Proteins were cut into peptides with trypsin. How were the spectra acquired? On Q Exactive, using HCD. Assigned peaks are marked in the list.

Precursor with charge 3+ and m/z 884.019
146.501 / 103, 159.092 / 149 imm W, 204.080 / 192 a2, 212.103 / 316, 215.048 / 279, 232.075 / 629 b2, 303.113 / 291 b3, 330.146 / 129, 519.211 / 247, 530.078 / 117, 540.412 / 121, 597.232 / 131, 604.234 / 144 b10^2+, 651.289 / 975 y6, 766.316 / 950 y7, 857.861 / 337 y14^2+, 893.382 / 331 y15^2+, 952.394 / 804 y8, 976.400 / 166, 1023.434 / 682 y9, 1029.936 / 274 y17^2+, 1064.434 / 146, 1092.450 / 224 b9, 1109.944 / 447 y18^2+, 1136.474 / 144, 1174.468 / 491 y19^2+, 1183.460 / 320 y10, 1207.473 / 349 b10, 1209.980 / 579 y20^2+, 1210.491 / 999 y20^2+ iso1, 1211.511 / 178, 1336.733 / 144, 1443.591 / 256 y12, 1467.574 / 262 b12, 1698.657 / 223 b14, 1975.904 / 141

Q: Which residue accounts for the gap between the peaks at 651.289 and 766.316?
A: Observed difference: 115.027. Matching residue: aspartate (D). Residue mass: 115.027.

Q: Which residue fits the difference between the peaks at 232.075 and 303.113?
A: Delta = 71.038; match: alanine (A) (residue mass 71.037).

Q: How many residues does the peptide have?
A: Its length is 22 residues.

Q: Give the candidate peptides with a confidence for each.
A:
#1 AC[Carbamidomethyl]AEC[Carbamidomethyl]C[Carbamidomethyl]LARDPYC[Carbamidomethyl]AWDGSAC[Carbamidomethyl]TR	0.99

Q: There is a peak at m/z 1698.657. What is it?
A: You are looking at b14 at m/z 1698.657, which corresponds to the first 14 residues (ACAECCLARDPYCA), charge 1+.

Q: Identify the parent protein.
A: Semaphorin-3B (Sema3b, Q62177), residues 521 to 542.